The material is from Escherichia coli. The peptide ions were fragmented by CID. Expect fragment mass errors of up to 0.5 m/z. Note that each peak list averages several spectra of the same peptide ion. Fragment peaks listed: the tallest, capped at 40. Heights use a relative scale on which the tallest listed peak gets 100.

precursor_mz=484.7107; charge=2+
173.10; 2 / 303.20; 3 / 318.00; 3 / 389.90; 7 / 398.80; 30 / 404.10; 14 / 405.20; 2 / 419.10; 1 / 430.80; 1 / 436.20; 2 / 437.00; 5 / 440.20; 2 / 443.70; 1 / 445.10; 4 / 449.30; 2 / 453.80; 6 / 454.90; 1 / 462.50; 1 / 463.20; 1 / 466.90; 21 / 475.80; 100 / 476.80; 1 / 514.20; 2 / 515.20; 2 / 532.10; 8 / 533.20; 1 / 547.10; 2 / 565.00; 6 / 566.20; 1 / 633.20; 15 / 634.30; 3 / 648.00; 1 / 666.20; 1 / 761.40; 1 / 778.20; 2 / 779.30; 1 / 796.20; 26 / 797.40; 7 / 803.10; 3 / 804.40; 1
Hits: {"ATYTQTHM[Oxidation]": "high, 99%"}
PTMs: oxidation on M8 | Elemental formula: C40H61N11O15S | Protein's organism: Escherichia coli | Order not shown by the fragments: none
Identified fragments:
475.80 prec-H2O^2+
398.80 y6^2+
796.20 y6
633.20 y5
404.10 y3
532.10 y4
565.00 b5
437.00 b4
634.30 y5 13C
303.20 y2
803.10 b7
318.00 b3-H2O
173.10 b2
405.20 y3 13C
547.10 b5-H2O
449.30 y7^2+
533.20 y4 13C